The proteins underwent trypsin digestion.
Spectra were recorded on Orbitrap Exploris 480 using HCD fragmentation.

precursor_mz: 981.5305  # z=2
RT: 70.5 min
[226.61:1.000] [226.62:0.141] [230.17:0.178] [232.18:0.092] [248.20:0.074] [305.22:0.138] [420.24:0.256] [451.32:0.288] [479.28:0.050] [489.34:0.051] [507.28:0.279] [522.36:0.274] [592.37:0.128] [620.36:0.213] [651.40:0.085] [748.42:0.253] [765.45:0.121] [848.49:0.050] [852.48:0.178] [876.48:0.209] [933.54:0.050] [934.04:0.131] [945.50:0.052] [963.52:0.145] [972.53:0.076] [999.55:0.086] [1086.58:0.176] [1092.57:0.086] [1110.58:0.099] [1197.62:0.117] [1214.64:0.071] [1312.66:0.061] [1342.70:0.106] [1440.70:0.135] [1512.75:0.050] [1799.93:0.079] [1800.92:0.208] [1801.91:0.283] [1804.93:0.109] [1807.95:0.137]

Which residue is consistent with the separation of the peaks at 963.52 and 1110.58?
The gap is 147.06, which matches phenylalanine (F), residue mass 147.07.

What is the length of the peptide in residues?
12 residues in total.

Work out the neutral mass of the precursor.
By the relation M = (m/z − 1.00728) × 2, M is 1961.046 Da.

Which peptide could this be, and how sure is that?
[TMTpro]-DSIQQSFSNEAK[TMTpro] (0.99)

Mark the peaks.
intact tag (305.22); b1 (420.24); y1 (451.32); a2 (479.28); b2 (507.28); y2 (522.36); a3 (592.37); b3 (620.36); y3 (651.40); b4 (748.42); y4 (765.45); a5 (848.49); y5 (852.48); b5 (876.48); b6-H2O (945.50); b6 (963.52); precursor-H2O(2+) (972.53); y6 (999.55); y7 (1086.58); b7-H2O (1092.57); b7 (1110.58); b8 (1197.62); y8 (1214.64); y9 (1342.70); b10 (1440.70)

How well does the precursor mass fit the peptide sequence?
We calculate m/z 981.5248, so the error is +5.8 ppm.